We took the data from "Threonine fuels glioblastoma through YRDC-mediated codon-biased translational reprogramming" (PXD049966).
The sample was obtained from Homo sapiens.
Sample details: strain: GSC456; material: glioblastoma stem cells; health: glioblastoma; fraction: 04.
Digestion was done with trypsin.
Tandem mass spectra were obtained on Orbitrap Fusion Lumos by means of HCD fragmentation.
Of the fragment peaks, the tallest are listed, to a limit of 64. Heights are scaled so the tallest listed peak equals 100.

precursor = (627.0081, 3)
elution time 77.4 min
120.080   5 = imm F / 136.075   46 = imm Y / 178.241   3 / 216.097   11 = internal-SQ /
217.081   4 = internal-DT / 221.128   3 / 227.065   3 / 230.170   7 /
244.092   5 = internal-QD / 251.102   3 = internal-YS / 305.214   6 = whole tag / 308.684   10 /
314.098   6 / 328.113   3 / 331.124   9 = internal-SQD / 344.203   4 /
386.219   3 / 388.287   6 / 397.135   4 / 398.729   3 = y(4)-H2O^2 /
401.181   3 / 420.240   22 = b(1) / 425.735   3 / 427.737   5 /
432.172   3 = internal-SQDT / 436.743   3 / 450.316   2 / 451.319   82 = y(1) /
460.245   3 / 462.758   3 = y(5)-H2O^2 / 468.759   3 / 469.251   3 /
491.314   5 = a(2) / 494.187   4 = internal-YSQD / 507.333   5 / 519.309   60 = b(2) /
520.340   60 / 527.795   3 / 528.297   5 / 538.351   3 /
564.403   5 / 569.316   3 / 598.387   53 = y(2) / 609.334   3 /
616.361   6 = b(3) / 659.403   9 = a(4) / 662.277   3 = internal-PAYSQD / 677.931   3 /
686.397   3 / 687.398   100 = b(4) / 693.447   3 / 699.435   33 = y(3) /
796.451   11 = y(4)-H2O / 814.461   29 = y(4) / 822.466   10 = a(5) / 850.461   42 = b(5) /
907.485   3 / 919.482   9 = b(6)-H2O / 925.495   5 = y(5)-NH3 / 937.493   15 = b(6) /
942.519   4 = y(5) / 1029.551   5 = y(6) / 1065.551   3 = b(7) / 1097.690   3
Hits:
1) (+304.21)-DVPAYSQDTFK(+304.21), 0.99
Calculated monoisotopic mass: 1878.0020 Da
Precursor error: +0.2 ppm
Matched intensity: 77%
Cleavages seen: 10 of 10
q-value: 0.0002
Precursor neutral mass: 1878.002 Da